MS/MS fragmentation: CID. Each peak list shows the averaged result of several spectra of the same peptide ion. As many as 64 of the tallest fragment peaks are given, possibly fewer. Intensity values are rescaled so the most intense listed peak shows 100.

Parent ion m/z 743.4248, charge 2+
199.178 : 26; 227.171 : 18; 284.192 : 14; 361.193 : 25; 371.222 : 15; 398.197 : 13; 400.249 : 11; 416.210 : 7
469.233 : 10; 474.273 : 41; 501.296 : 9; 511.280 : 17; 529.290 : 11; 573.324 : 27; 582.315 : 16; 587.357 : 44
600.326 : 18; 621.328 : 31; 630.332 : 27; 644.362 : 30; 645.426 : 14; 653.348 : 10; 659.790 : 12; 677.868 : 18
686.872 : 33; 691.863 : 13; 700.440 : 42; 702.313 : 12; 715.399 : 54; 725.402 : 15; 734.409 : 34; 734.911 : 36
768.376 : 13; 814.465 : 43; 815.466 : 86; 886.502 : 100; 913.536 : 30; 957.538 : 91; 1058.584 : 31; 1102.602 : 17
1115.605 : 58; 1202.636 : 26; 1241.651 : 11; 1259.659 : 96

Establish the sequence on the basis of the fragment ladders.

The precursor m/z of 743.4248 at charge 2+ translates to a neutral mass of 1484.835 Da.

From the C-terminus, the y series, with water plus one proton (19.018) as its origin:
y2 361.193: +342.175 = a gap (could be R + W, in either order)
y3 474.273: +113.080 = L/I
y4 587.357: +113.084 = L/I
y5 700.440: +113.083 = L/I
y6 815.466: +115.026 = D
y7 886.502: +71.036 = A
y8 957.538: +71.036 = A
y9 1058.584: +101.046 = T
y10 1115.605: +57.021 = G
y11 1202.636: +87.031 = S
y12 1259.659: +57.023 = G
From the end of the y ladder to the whole peptide (MH+): 226.18 = a mass that would fit L/I + L/I

b ladder (N-terminus first), start = proton (1.007):
b2 227.171: +226.164 = a mass that would fit L/I + L/I
b3 284.192: +57.021 = G
b4 371.222: +87.030 = S
b6 529.290: +158.068 = a gap (could be A + S, or G + T, in either order)
b7 600.326: +71.036 = A

Sequence with mass gaps: (226.164 Da)GSGTAADLLL(342.175 Da). L stands for leucine or isoleucine, which have the same mass.

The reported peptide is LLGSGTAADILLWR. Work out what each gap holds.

The gap of 226.164 is LL, calculated 226.168.
The gap of 342.175 is WR, calculated 342.180.
Its calculated mass is 1484.835 Da, and the precursor gives 1484.835.

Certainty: 99%
Peak annotations:
a(2)+: 199.18
b(2)+: 227.17
b(3)+: 284.19
y(2)+: 361.19
b(4)+: 371.22
y(3)+: 474.27
a(6)+: 501.30
b(6)-H2O+: 511.28
b(6)+: 529.29
b(7)-H2O+: 582.32
y(4)+: 587.36
b(7)+: 600.33
y(12)-H2O++: 621.33
y(12)++: 630.33
b(8)-H2O+: 653.35
y(13)-H2O++: 677.87
y(13)++: 686.87
y(5)+: 700.44
precursor-H2O++: 734.41
precursor-H2O++ 13C: 734.91
b(9)-H2O+: 768.38
y(6)+: 815.47
y(7)+: 886.50
y(8)+: 957.54
y(9)+: 1058.58
y(10)+: 1115.61
y(11)+: 1202.64
y(12)-H2O+: 1241.65
y(12)+: 1259.66